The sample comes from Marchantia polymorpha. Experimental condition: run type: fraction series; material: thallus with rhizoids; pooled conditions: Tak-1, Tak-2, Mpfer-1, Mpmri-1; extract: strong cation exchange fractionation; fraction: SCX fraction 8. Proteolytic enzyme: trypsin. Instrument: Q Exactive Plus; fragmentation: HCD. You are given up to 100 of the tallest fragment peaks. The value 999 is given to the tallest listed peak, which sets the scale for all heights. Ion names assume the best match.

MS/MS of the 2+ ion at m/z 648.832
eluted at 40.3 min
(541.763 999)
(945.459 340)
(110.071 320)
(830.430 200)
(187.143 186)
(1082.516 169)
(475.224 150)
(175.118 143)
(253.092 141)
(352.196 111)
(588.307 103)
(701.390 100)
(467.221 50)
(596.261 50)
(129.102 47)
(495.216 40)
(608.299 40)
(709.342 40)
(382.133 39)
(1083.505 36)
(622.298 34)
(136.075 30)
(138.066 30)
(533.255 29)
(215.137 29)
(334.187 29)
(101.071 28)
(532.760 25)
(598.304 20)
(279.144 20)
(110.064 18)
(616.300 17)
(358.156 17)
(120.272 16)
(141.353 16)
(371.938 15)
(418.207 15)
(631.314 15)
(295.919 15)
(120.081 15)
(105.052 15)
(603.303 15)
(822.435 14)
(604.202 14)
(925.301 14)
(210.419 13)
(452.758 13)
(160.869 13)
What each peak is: 175.118 (y1 +R), 475.224 (y4 +GQD), 588.307 (y5 +I), 701.390 (y6 +L), 830.430 (y7 +E), 945.459 (y8 +D), 1082.516 (y9 +H), 541.763 (y9++), 598.304 (y10++ +I), 215.137 (b2 +TI), 352.196 (b3 +H), 467.221 (b4 +D), 596.261 (b5 +E), 709.342 (b6 +L), 822.435 (b7 +I), 532.760 (y9-H2O++), 334.187 (b3-H2O), 187.143 (a2), 253.092 (int(HD)), 382.133 (int(HDE)), 495.216 (int(IHDE)), 101.071 (imm(Q)), 110.071 (imm(H))
Best hit: TIHDELIGQDR
ID confidence: 0.99
Runners-up: none in contention
Calculated monoisotopic mass: 1295.6470 Da; Intensity explained: 86%; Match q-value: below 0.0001; Order not shown by the fragments: G8-D10